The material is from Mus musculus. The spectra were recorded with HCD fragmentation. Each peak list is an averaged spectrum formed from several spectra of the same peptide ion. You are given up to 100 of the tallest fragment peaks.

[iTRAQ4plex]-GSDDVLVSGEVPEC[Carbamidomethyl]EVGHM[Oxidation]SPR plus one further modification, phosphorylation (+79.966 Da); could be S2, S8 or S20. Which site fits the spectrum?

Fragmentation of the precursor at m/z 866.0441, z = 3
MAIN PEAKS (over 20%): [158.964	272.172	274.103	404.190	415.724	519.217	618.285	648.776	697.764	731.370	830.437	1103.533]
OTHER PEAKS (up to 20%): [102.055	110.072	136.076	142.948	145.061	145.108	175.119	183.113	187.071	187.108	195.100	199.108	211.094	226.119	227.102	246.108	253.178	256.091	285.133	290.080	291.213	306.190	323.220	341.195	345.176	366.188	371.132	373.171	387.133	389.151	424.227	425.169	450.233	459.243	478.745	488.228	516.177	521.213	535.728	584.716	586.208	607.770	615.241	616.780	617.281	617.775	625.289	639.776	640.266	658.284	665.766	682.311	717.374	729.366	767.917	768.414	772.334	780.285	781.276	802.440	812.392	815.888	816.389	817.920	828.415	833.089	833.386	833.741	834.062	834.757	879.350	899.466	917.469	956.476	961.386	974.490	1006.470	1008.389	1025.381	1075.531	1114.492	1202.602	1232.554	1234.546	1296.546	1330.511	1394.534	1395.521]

The site is S20: [iTRAQ4plex]-GSDDVLVSGEVPEC[Carbamidomethyl]EVGHM[Oxidation]S[Phospho]PR. Evidence: y11²⁺ at 697.764, b10 at 1103.533 and b11 at 1202.602. Fits S20. Does not fit S8. Take b4 at 519.217, b5 at 618.285 and b6 at 731.370: this evidence fits S20 and not S2.

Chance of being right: 99%
Matched peaks:
731.370 b6
272.172 y2
618.285 b5
519.217 b4
830.437 b7
1103.533 b10
648.776 y11-H3PO4²⁺
274.103 SGE internal
404.190 b3
697.764 y11²⁺
1296.546 y11-H3PO4
1202.602 b11
175.119 y1
102.055 imm E
1394.534 y11
780.285 y6
682.311 y6-H3PO4
227.102 PE internal
516.177 PEC[Carbamidomethyl]E internal
187.071 GE internal
917.469 b8
373.171 VSGE internal
1395.521 y11 isotope
1330.511 y11-CH4SO
145.108 tag ion
199.108 PE-CO internal
145.061 SG internal
833.386 precursor-H3PO4³⁺
974.490 b9
387.133 PEC[Carbamidomethyl] internal
879.350 y7
488.228 y4-H3PO4
665.766 y11-CH4SO²⁺
1075.531 a10
110.072 imm H
956.476 b9-H2O
899.466 b8-H2O
802.440 a7
584.716 y9²⁺
615.241 PEC[Carbamidomethyl]EV internal
781.276 y6 isotope
187.108 VS internal
341.195 y3-H3PO4
371.132 C[Carbamidomethyl]EV-H2O internal
535.728 y9-H3PO4²⁺
586.208 y4
1008.389 y8
290.080 EC[Carbamidomethyl] internal
256.091 SGE-H2O internal
389.151 C[Carbamidomethyl]EV internal
625.289 y5-H3PO4